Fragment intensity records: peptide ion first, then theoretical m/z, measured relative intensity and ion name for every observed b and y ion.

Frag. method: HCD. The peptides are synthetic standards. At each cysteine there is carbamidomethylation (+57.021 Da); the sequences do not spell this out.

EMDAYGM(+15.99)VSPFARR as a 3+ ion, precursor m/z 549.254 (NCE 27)
BEGIN PEAKS
175.119 : 3 = y1
261.090 : 3 = b2
323.693 : 2 = y5²⁺
367.209 : 4 = y6²⁺
376.117 : 2 = b3
416.743 : 5 = y7²⁺
490.261 : 6 = y8²⁺
518.771 : 100 = y9²⁺
600.303 : 69 = y10²⁺
635.822 : 28 = y11²⁺
693.335 : 59 = y12²⁺
758.855 : 3 = y13²⁺
END PEAKS

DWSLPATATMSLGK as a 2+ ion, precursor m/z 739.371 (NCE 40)
BEGIN PEAKS
147.113 : 27 = y1
204.134 : 26 = y2
302.114 : 100 = b2
317.218 : 15 = y3
389.146 : 30 = b3
404.250 : 34 = y4
488.760 : 6 = y10²⁺
502.230 : 2 = b4
535.291 : 23 = y5
636.339 : 24 = y6
707.376 : 14 = y7
808.423 : 20 = y8
879.460 : 12 = y9
976.513 : 55 = y10
1089.597 : 4 = y11
1176.629 : 5 = y12
END PEAKS

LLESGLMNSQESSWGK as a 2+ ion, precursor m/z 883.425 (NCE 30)
BEGIN PEAKS
147.113 : 7 = y1
204.134 : 37 = y2
227.175 : 77 = b2
356.218 : 20 = b3
390.214 : 25 = y3
443.250 : 6 = b4
477.246 : 23 = y4
500.271 : 19 = b5
564.278 : 38 = y5
577.251 : 2 = y10²⁺
613.356 : 13 = b6
633.793 : 2 = y11²⁺
693.320 : 27 = y6
705.820 : 2 = y13²⁺
744.396 : 6 = b7
770.341 : 7 = y14²⁺
821.379 : 17 = y7
826.883 : 2 = y15²⁺
908.411 : 54 = y8
1022.454 : 95 = y9
1153.494 : 100 = y10
1266.578 : 24 = y11
1323.600 : 40 = y12
1410.632 : 52 = y13
1539.674 : 32 = y14
END PEAKS

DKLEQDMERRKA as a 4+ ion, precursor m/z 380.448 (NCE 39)
BEGIN PEAKS
218.150 : 12 = y2
244.129 : 29 = b2
264.150 : 3 = y6³⁺
265.680 : 34 = y4²⁺
330.201 : 20 = y5²⁺
357.213 : 33 = b3
374.251 : 14 = y3
395.721 : 100 = y6²⁺
453.235 : 56 = y7²⁺
486.256 : 10 = b4
517.264 : 18 = y8²⁺
581.785 : 9 = y9²⁺
638.327 : 4 = y10²⁺
END PEAKS

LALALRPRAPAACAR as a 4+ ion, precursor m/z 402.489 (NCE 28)
BEGIN PEAKS
175.119 : 1 = y1
185.128 : 3 = b2
437.247 : 4 = y12³⁺
474.942 : 49 = y13³⁺
485.256 : 2 = y9²⁺
498.621 : 100 = y14³⁺
645.314 : 1 = y6
END PEAKS